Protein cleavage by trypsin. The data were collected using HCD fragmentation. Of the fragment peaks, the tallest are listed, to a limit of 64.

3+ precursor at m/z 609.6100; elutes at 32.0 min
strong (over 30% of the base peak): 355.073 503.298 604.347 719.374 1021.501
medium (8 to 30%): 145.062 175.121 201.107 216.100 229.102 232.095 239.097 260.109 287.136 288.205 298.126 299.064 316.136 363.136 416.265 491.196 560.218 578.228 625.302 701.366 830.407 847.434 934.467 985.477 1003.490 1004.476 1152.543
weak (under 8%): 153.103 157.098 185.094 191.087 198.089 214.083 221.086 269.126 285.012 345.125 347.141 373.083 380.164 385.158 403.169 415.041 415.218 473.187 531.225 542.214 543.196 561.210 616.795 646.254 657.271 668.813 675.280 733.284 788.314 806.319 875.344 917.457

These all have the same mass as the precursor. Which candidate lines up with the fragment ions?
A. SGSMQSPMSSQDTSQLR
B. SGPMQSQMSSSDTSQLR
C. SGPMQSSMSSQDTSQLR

A

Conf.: near certain, 99%
Assignments: 175.121 y1, 288.205 y2, 416.265 y3, 503.298 y4, 604.347 y5, 719.374 y6, 847.434 y7, 934.467 y8, 1021.501 y9, 1152.543 y10, 625.302 y11++, 668.813 y12++, 145.062 b2, 232.095 b3, 363.136 b4, 491.196 b5, 578.228 b6, 675.280 b7, 806.319 b8, 701.366 y6-H2O, 830.407 y7-NH3, 415.218 y7-H2O++, 1003.490 y9-H2O, 1004.476 y9-NH3, 214.083 b3-H2O, 345.125 b4-H2O, 473.187 b5-H2O, 560.218 b6-H2O, 657.271 b7-H2O, 788.314 b8-H2O, 875.344 b9-H2O, 157.098 int SP-CO, 185.094 int SP, 198.089 int QS-H2O, 201.107 int PM-CO, 216.100 int QS, 229.102 int PM, 260.109 int MQ, 298.126 int SPM-H2O, 316.136 int SPM, 347.141 int SMQ, 403.169 int SPMS, 531.225 int PMSSQ, 646.254 int PMSSQD